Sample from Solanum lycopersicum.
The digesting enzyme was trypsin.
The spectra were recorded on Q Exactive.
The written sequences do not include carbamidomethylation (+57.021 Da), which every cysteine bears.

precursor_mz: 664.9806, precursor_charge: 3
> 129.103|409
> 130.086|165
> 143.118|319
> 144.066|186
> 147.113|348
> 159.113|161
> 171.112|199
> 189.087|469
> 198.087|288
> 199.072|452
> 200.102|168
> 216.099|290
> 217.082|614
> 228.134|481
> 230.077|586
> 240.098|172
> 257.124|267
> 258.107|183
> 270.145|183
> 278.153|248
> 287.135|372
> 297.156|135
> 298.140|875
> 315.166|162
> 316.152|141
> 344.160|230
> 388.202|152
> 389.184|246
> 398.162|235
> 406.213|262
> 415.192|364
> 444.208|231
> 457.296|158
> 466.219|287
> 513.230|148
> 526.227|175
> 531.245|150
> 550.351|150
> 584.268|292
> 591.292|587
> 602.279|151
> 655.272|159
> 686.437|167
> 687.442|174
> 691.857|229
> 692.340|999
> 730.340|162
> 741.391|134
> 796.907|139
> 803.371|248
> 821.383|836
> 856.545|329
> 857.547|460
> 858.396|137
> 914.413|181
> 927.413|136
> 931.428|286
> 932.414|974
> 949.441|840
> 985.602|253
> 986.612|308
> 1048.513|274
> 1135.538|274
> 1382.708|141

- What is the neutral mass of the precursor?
  1991.920 Da, found by subtracting 1.00728 from the m/z and multiplying the difference by 3.

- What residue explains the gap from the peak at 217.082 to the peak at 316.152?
  It works out to 99.070, which fits valine (V) (residue mass 99.068).

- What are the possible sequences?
  DTVQSAQQSVQETGQQMK
Estimated confidence: high

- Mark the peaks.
  692.340 y6, 932.414 y8-NH3, 298.140 b3-H2O, 949.441 y8, 821.383 y7, 217.082 b2, 591.292 y5, 228.134 int(VQ), 189.087 a2, 199.072 b2-H2O, 129.103 y1-H2O, 287.135 int(QSA), 415.192 int(QSAQ), 147.113 y1, 584.268 b6-H2O, 216.099 int(QS), 198.087 int(QS-H2O), 466.219 y8-H2O^2, 931.428 y8-H2O, 1135.538 y10, 1048.513 y9, 257.124 int(QQ), 406.213 y3, 278.153 y2, 803.371 y7-H2O, 389.184 y3-NH3, 444.208 b4, 344.160 int(QQS), 258.107 int(QE), 240.098 int(QE-H2O), 200.102 int(AQ), 130.086 y1-NH3, 315.166 int(VQS), 730.340 b7, 388.202 y3-H2O, 602.279 b6, 531.245 b5, 513.230 b5-H2O, 316.152 b3, 858.396 b8, 927.413 b9-H2O, 297.156 int(VQS-H2O)

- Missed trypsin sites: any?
  No.